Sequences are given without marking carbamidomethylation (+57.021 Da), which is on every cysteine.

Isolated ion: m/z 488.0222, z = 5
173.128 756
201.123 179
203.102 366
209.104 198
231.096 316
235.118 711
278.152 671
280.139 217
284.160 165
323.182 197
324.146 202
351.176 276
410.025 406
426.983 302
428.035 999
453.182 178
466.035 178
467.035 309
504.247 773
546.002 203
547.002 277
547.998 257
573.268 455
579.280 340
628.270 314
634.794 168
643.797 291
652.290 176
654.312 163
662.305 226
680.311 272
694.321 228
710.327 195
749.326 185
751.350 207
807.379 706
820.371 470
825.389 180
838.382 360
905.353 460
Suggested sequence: APHWTSASLTEAAAHPHS[Phospho]PEMK (prob. 0.99)
Modifications: phosphorylation on S18
Formula: C103H155N30O35PS
Calculated monoisotopic mass: 2435.0729 Da
Mass error: +0.7 ppm
Backbone bonds with an ion: 7 of 21
From protein: Microtubule-associated protein 2 (Map2, P15146)
Location: 11-32
Organism: Rattus norvegicus
Precursor neutral mass: 2435.075 Da
Order taken from the database: A1-S6, L9-E11, A12-H15, P16-S18, P19-E20, M21-K22
Interpreted peaks:
y4+ 504.247
int(SL-CO) 173.128
int(PH) 235.118
y7-H3PO4+ 807.379
y2+ 278.152
b8-H2O+ 820.371
y7+ 905.353
y5-H3PO4+ 573.268
int(TE-CO) 203.102
b8+ 838.382
y11-H3PO4++ 579.280
int(TE) 231.096
y11++ 628.270
y12-H3PO4++ 643.797
int(AAAH) 351.176
b6+ 680.311
y13-H3PO4++ 694.321
b6-H2O+ 662.305
int(AAH) 280.139
b7+ 751.350
int(HW) 324.146
int(AH) 209.104
y6-H3PO4+ 710.327
int(SL) 201.123
y7++ 453.182

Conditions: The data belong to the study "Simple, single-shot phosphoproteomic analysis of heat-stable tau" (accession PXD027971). Organisms in this study: Macaca mulatta and Rattus norvegicus. The enzyme used for digestion was trypsin. Instrument used: Q Exactive.